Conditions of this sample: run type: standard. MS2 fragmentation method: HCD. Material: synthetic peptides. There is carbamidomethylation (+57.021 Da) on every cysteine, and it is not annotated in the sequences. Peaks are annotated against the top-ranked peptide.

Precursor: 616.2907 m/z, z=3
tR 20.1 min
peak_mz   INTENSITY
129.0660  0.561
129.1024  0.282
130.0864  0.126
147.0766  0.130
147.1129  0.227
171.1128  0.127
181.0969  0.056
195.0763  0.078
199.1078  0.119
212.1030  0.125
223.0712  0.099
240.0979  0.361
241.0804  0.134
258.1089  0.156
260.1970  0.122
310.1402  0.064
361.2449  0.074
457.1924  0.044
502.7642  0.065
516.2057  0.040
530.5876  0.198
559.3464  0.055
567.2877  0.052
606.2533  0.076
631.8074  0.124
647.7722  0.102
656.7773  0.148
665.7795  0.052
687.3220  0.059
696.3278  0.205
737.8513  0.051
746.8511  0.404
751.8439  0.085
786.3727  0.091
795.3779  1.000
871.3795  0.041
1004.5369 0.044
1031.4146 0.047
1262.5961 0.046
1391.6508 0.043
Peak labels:
y1 +K 147.1129
y2 +L 260.1970
y3 +T 361.2449
y5 +PT 559.3464
y8^2 +ERC 502.7642
y9^2 +E 567.2877
y10 +E 1262.5961
y10^2 631.8074
y11 +E 1391.6508
y11^2 696.3278
y12^2 +T 746.8511
y13^2 +P 795.3779
y13^3 530.5876
b2 +EQ 258.1089
y1-H2O 129.1024
y1-NH3 130.0864
y11-H2O^2 687.3220
y12-H2O^2 737.8513
y13-H2O^2 786.3727
b2-H2O 240.0979
b2-NH3 241.0804
PT-CO internal 171.1128
PT-H2O internal 181.0969
PT internal 199.1078
PTEE internal 457.1924
Top candidate: EQPTEEEERCPTTLK
Posterior probability: 99%
Calculated mass: 1845.8415 Da | Precursor error: +4.8 ppm | Bonds covered: 10 of 14 | Neutral mass: 1845.850 Da | Order not shown by the fragments: E1-Q2, E8-C10, P11-T12